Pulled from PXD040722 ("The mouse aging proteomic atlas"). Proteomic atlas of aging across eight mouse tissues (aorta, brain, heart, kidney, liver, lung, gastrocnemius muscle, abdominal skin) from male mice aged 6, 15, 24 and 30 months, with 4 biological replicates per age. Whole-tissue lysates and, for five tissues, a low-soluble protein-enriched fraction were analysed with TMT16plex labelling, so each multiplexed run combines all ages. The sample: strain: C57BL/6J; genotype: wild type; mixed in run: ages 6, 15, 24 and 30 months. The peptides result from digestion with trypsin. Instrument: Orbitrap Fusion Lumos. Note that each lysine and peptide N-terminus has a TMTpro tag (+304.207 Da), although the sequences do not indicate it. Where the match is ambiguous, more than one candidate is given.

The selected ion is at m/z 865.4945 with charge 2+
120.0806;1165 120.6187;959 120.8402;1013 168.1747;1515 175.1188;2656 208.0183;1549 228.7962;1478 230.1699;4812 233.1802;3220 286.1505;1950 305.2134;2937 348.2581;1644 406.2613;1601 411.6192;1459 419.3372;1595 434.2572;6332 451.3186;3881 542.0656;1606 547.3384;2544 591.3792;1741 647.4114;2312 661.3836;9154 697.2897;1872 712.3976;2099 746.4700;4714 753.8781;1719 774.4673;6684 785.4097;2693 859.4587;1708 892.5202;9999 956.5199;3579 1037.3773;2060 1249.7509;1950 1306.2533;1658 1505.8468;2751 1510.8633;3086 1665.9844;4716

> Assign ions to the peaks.
y1 +K (451.32); y4 +GGM(ox) (712.40); y5 +F (859.46); y6 +P (956.52); b1 +E (434.26); b2 +L (547.34); b3 +N (661.38); b4 +L (774.47); y3-CH4SO (591.38); y6-CH4SO (892.52); a1 (406.26); a4 (746.47); F immonium (120.08); intact tag (305.21)

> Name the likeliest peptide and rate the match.
ELNLPFGGM(ox)K - 0.99

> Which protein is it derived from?
2-aminomuconic semialdehyde dehydrogenase (Aldh8a1, Q8BH00), residues 452 to 461.